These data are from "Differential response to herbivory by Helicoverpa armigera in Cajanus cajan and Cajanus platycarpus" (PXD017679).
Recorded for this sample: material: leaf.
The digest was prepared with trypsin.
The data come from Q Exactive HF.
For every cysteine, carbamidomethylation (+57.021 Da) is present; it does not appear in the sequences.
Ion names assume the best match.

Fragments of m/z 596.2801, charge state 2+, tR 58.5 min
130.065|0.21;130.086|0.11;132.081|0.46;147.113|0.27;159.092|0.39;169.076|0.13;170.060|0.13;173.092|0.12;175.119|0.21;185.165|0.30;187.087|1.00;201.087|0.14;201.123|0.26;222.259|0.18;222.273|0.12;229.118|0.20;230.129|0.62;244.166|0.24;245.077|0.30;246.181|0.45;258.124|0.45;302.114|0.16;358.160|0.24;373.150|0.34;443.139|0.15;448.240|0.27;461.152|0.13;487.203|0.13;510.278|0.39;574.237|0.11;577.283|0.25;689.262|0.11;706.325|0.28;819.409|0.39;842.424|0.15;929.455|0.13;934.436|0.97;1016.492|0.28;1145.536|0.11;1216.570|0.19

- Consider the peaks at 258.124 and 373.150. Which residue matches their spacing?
  Peak-to-peak difference 115.026; matches aspartate (D), residue mass 115.027.

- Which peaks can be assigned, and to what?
  147.113 y1 | 246.181 y2 | 448.240 y4 | 577.283 y5 | 706.325 y6 | 819.409 y7 | 934.436 y8 | 258.124 b2 | 373.150 b3 | 130.086 y1-NH3 | 230.129 a2 | 201.123 internal DL-CO | 229.118 internal DL | 302.114 internal WD | 358.160 internal DLE | 461.152 internal EESD | 487.203 internal DLEE | 159.092 imm. W

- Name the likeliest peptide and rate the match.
  1) AWDLEESDVK [0.99]
Probably mixed in: LVDEIAESSGFQPHTR, charge 3, m/z 595.96; its peaks: 175.119 y1 | 510.278 y4 | 842.424 y7 | 929.455 y8 | 1016.492 y9 | 1145.536 y10 | 1216.570 y11